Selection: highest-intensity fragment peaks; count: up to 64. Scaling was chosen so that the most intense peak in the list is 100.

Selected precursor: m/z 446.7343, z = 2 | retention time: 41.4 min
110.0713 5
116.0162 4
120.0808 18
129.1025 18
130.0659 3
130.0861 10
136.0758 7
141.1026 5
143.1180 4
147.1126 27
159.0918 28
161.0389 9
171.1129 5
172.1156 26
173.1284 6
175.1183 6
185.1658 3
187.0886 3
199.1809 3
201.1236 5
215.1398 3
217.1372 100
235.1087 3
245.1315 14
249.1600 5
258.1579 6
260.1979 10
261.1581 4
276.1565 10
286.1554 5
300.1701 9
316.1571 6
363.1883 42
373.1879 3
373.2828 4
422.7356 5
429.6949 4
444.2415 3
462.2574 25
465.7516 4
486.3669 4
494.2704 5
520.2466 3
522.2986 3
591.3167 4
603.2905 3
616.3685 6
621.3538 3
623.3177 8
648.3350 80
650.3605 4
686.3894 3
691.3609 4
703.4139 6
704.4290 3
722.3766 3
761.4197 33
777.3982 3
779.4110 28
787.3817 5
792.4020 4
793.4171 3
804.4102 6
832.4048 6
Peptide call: MLWVSEK
Probability correct: 99%
Could also be: none
Elemental formula: C41H65N9O11S; Monoisotopic mass: 891.4524 Da; Precursor error: +1.8 ppm; Share of listed intensity explained: 61%; Neutral mass: 891.454 Da; Termini: one end was not made by the enzyme
Peak labels:
| m/z | ion |
|---|---|
| 129.1025 | y1-H2O |
| 130.0861 | y1-NH3 |
| 147.1126 | y1 |
| 159.0918 | imm. W |
| 217.1372 | a2 |
| 245.1315 | b2 |
| 258.1579 | internal WV-CO |
| 276.1565 | y2 |
| 286.1554 | internal WV |
| 300.1701 | internal LW |
| 316.1571 | y5-NH3^2 |
| 363.1883 | y3 |
| 373.1879 | internal WVS |
| 444.2415 | y4-H2O |
| 462.2574 | y4 |
| 648.3350 | y5 |
| 761.4197 | y6 |

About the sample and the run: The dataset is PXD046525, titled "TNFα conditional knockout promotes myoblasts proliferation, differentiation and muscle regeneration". This one is from Mus musculus. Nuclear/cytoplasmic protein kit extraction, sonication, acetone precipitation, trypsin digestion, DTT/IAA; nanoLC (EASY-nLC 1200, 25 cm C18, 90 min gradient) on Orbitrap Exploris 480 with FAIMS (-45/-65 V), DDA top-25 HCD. Sample details: material: primary myoblasts; genotype: floxed control (Tnf flox); time: 2 days differentiation; extract: cytoplasmic protein fraction. Proteins were proteolysed with trypsin. Instrument = Orbitrap Exploris 480; fragmentation = HCD.